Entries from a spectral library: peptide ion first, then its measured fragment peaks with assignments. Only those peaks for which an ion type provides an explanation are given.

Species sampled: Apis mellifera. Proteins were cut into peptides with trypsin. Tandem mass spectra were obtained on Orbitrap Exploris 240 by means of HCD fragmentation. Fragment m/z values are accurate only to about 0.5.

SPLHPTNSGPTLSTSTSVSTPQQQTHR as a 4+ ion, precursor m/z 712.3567
175.22 18 y1
185.19 13 b2
270.25 8 a3
294.16 6 y2-H2O
312.26 14 y2
407.30 16 a4
413.27 15 y3
435.31 32 b4
446.25 9 b9++
447.83 25 y7++
541.34 11 y4
545.36 7 b11++
669.39 18 y5
747.48 6 b7
797.54 11 y6
834.49 8 b8
873.54 15 b9-H2O
891.52 32 b9
892.52 17 b9 M+1
894.55 100 y7
895.55 51 y7 M+1
995.64 17 y8
996.59 10 y8 M+1
1065.62 6 y9-NH3
1071.64 10 b11-H2O
1072.58 10 b11-NH3
1082.67 53 y9
1083.64 32 y9 M+1
1089.67 12 b11 or b22++
1181.73 10 y10
1268.77 8 y11
Assignment confidence: near certain, 99%

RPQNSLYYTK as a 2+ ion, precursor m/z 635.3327
129.22 28 a1 or y1-H2O
136.15 100 imm. Y
147.21 34 y1
226.22 3 a2
230.18 15 y2-H2O
248.20 48 y2
254.24 3 b2
393.33 4 y3-H2O
394.22 1 y3-H2O M+1
411.34 14 y3
412.25 3 y3 M+1
496.27 2 b4
565.32 2 b5-H2O
583.34 14 b5
584.34 4 b5 M+1
668.45 13 a6
679.39 3 b6-NH3
696.47 41 b6
697.44 14 b6 M+1
831.55 29 a7
842.54 5 b7-NH3
859.57 60 b7
860.56 27 b7 M+1
994.60 36 a8
1005.55 3 b8-NH3
1006.50 1 b8-NH3 M+1
1022.64 23 b8
1023.60 16 b8 M+1
1095.71 12 y9-H2O or a9
1105.58 2 b9-H2O
1123.71 8 b9
1124.63 6 b9 M+1
Assignment confidence: near certain, 99%

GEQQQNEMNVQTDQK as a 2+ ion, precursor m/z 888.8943
147.12 60 y1
159.20 41 a2
187.13 94 b2
257.17 100 y2-H2O
275.29 68 y2
287.20 17 a3
315.24 65 b3
390.24 73 y3
426.19 20 b4-NH3
443.18 31 b4
491.32 99 y4
553.23 14 b5-H2O
554.24 20 b5-NH3
602.30 47 y5-NH3
619.33 83 y5
668.28 18 b6-NH3
718.43 89 y6
814.30 18 b7
815.41 27 y7-NH3
816.43 15 y7-NH3 M+1
832.52 75 y7
833.56 21 y7 M+1
963.63 54 y8
1074.55 15 y9-H2O
1092.50 23 y9
1093.65 15 y9 M+1
1206.57 60 y10
1334.69 40 y11
Assignment confidence: near certain, 99%